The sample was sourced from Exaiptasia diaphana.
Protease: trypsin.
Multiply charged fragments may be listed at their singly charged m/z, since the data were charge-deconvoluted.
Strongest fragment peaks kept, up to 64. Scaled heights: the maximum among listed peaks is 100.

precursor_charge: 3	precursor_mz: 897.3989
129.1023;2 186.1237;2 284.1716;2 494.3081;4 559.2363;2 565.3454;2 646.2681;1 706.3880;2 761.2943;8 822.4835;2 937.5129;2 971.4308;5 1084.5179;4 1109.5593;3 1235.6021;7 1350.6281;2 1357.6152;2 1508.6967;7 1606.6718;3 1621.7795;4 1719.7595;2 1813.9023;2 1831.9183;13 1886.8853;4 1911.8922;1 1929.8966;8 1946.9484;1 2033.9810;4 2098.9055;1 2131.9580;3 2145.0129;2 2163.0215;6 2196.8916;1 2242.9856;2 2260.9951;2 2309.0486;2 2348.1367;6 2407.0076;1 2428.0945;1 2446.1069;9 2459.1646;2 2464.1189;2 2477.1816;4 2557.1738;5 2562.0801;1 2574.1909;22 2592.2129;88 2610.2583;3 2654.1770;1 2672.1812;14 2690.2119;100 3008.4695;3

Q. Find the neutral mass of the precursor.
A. That works out to 2689.175 Da: (m/z − 1.00728) × 3.

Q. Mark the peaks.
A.
284.1716: y2 +HK
494.3081: y4 +PL
565.3454: y5 +A
822.4835: y7 +EK
937.5129: y8 +D
1109.5593: y10 +GD
1606.6718: y15
1719.7595: y16 +L
1929.8966: y18 +PI
2131.9580: y20 +SD
2260.9951: y21 +E
2446.1069: y23 +GK
559.2363: b5
646.2681: b6 +S
761.2943: b7 +D
971.4308: b9 +PI
1084.5179: b10 +L
1357.6152: b13 +GTD
2196.8916: b21
2407.0076: b23 +PL
129.1023: y1-H2O
1235.6021: y12-H3PO4
1350.6281: y13-H3PO4
1508.6967: y15-H3PO4
1621.7795: y16-H3PO4
1831.9183: y18-H3PO4
1911.8922: y18-H2O
1946.9484: y19-H3PO4
2033.9810: y20-H3PO4
2163.0215: y21-H3PO4
2242.9856: y21-H2O
2348.1367: y23-H3PO4
2428.0945: y23-H2O
2477.1816: y24-H3PO4
2098.9055: b21-H3PO4
2309.0486: b23-H3PO4

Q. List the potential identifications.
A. DEGKESDPILGTDGS(ph)GDDEKAPLHK
ID confidence: confident, 98%
Alternatives: none

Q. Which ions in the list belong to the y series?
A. y2, y4, y5, y7, y8, y10, y15, y16, y18, y20, y21 and y23.

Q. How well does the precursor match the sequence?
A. The calculated m/z is 897.3991, so the error is -0.3 ppm.